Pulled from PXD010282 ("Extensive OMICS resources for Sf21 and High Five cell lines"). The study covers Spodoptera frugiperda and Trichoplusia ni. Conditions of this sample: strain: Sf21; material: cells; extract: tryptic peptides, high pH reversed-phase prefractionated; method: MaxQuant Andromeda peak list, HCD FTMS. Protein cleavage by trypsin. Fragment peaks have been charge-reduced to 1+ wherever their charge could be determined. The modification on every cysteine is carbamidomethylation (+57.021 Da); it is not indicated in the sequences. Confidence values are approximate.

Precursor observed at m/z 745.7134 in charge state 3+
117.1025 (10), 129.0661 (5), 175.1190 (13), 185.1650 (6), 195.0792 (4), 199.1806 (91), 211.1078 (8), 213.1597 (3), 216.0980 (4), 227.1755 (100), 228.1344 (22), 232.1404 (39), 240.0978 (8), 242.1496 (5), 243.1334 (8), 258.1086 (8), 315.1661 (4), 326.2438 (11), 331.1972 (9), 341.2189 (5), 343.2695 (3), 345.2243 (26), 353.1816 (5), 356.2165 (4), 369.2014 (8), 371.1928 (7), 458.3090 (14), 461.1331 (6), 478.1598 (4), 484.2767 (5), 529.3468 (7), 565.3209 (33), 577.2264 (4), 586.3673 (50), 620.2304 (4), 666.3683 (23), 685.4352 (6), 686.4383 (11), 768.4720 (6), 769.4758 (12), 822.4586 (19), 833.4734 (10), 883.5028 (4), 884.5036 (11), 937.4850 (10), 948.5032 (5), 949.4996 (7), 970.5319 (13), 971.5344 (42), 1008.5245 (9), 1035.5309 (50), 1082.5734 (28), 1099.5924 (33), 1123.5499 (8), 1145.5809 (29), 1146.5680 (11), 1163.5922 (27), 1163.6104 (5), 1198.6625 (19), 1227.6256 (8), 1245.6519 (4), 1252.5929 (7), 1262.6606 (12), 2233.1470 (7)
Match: IIEQLEGSLEDADGVTPVHGR 99%
Mods: none; Chemical formula: C95H155N27O35; Calculated mass: 2234.1179 Da; Precursor mass error: +0.2 ppm; Share of listed intensity explained: 39%; Backbone bonds with an ion: 13 of 20; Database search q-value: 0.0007; Protein match: 26S proteasome non-ATPase regulatory subunit 13 (LOC118280467, A0A2H1VPB4); Protein positions: 143-163; Organism: Spodoptera frugiperda; Measured neutral mass: 2234.118 Da
Fragment matches:
227.1755  b2
199.1806  a2
232.1404  y2
565.3209  y5
666.3683  y6
822.4586  y8
175.1190  y1
937.4850  y9
1008.5245  y10
369.2014  y3
1123.5499  y11
371.1928  internal IEQ
1252.5929  y12
353.1816  internal IEQ-H2O
484.2767  b4
356.2165  b3